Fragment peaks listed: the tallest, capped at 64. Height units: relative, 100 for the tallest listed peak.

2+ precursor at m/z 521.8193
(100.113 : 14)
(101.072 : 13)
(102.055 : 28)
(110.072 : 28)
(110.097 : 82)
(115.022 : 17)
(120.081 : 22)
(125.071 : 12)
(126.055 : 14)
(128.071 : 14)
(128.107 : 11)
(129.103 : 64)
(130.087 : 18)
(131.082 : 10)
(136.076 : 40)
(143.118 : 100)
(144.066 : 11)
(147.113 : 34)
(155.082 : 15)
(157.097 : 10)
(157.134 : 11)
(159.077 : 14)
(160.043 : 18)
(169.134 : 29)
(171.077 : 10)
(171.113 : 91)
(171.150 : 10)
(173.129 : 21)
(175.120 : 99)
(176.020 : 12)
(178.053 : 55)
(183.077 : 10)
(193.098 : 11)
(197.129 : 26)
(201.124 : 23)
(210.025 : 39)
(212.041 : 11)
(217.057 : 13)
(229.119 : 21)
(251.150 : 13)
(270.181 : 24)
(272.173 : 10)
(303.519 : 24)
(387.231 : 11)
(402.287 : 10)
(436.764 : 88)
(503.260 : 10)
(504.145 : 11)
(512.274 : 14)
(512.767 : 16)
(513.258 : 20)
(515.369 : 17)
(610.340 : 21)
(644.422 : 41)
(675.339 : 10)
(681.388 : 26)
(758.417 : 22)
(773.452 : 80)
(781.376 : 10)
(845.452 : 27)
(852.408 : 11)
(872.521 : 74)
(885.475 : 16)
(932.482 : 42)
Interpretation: AVVEEIVKR
Posterior probability: 99%
Modified residues: none; Calculated mass: 1041.6182 Da; Mass error: +5.6 ppm; Share of listed intensity explained: 36%; Bonds covered: 5 of 8; Source protein: Protein translocase subunit SecA (secA, A0ABT6TU30); Precursor neutral mass: 1041.624 Da; Stretches of unproven order: A1-V2, V7-K8
Explained peaks:
mz,ion
175.120,y1 +R
402.287,y3 +VK
515.369,y4 +I
773.452,y6 +EE
387.231,y6++
872.521,y7 +V
436.764,y7++
171.113,b2 +AV
270.181,b3 +V
143.118,a2
102.055,immonium E

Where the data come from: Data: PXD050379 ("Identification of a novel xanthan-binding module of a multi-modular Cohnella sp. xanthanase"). Biological source: Cohnella sp. Conditions of this sample: strain: 56 VKM B-36720; genome: JAZDQE000000000; material: culture supernatant (secretome); extract: in-gel tryptic digest. Protease used: trypsin. Instrument = Q Exactive HF; fragmentation = HCD.